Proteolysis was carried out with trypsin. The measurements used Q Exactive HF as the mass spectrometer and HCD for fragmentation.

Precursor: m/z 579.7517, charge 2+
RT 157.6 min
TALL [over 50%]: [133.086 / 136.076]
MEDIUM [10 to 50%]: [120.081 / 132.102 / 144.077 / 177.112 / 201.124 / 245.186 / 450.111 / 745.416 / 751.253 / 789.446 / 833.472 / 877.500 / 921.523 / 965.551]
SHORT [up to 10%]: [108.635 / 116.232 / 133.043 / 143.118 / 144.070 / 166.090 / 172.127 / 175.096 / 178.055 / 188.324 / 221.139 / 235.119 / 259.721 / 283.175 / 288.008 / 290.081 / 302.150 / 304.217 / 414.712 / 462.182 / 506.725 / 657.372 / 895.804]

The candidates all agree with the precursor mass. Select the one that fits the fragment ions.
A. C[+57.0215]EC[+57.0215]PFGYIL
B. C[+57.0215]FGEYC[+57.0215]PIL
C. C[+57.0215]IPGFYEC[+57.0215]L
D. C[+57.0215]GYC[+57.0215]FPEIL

Answer: A

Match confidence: confident
Matched peaks: 132.10 -> y1, 245.19 -> y2, 290.08 -> b2, 450.11 -> b3, 751.25 -> b6, 133.04 -> a1, 302.15 -> internal PFG, 462.18 -> internal C[+57.0215]PFG, 120.08 -> F immonium, 136.08 -> Y immonium